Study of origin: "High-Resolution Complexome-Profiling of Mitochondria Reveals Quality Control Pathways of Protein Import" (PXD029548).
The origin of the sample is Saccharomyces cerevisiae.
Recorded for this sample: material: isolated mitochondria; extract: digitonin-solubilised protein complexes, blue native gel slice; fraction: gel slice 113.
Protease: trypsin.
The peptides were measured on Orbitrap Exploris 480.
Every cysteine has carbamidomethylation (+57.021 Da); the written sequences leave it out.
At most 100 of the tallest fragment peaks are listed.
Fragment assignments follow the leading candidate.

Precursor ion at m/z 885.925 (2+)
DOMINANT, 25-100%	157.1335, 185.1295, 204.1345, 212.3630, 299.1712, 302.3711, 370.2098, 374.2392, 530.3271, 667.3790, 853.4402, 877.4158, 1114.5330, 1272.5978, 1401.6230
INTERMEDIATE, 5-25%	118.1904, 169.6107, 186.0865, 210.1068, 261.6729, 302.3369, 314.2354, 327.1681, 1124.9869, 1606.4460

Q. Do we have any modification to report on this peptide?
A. Nope.

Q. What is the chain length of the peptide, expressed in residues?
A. Residue count: 18.

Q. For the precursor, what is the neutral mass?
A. 1769.835 Da, the result of (m/z minus 1.00728) times 2.

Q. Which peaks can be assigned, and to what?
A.
204.13 y2 +GK
374.24 y4 +GI
530.33 y6 +GV
667.38 y7 +H
853.44 y9 +GE
1114.53 y11 +CT
1272.60 y13 +GT
1401.62 y14 +E
185.13 b2 +AL
299.17 b3 +N
370.21 b4 +A
157.13 a2
877.42 p-NH3(2+)
186.09 internal-NA

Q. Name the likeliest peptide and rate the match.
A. ALNAEGTCTGEHGVGIGK (confidence 99%)

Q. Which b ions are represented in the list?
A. b2, b3 and b4.

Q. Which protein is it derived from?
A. D-lactate dehydrogenase [cytochrome] 1, mitochondrial (DLD1, P32891), residues 523 to 540.